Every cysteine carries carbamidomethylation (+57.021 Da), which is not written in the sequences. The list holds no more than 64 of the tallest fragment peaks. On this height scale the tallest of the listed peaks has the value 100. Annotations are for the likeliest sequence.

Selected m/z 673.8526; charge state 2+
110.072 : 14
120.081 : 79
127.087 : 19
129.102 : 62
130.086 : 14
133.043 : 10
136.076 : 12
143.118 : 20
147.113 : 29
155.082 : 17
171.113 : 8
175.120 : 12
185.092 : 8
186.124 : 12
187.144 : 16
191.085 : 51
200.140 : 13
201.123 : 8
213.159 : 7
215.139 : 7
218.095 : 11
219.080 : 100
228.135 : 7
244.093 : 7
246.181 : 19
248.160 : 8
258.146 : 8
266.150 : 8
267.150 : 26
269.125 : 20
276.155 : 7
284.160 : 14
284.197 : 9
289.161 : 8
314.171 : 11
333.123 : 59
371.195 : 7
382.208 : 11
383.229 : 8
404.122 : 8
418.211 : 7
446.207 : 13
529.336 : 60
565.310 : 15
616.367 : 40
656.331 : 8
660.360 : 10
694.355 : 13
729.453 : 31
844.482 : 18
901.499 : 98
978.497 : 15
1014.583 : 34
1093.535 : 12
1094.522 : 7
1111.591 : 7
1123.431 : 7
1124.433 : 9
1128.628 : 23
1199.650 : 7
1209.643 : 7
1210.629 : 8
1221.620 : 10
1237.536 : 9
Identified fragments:
| m/z | ion |
|---|---|
| 147.113 | y1 +K |
| 246.181 | y2 +V |
| 529.336 | y5 +PSV |
| 616.367 | y6 +S |
| 729.453 | y7 +I |
| 844.482 | y8 +D |
| 901.499 | y9 +G |
| 1014.583 | y10 +L |
| 1128.628 | y11 +N |
| 219.080 | b2 +M[Oxidation]A |
| 333.123 | b3 +N |
| 446.207 | b4 +L |
| 129.102 | y1-H2O |
| 130.086 | y1-NH3 |
| 1111.591 | y11-NH3 |
| 155.082 | b2-CH4SO |
| 269.125 | b3-CH4SO |
| 382.208 | b4-CH4SO |
| 191.085 | a2 |
| 418.211 | a4 |
| 143.118 | LG-CO internal |
| 171.113 | LG internal |
| 185.092 | SP internal |
| 200.140 | NL-CO internal |
| 201.123 | IS internal |
| 228.135 | NL internal |
| 266.150 | PSV-H2O internal |
| 284.160 | PSV internal |
| 371.195 | SPSV internal |
| 383.229 | PSVV internal |
Possible peptides:
1. M[Oxidation]ANLGDISPSVVK	firm, 99%
Modified residues: oxidation on M1
Elemental formula: C57H99N15O20S
Intensity explained: 65%
Bond coverage: 9 of 12
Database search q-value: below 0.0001
Species: Helicobacter cinaedi

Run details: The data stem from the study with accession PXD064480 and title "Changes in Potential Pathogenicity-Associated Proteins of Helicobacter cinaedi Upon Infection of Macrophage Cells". The sample was obtained from Helicobacter cinaedi CCUG 18818 = ATCC BAA-847. Protease used: trypsin. Acquisition instrument: Q Exactive HF.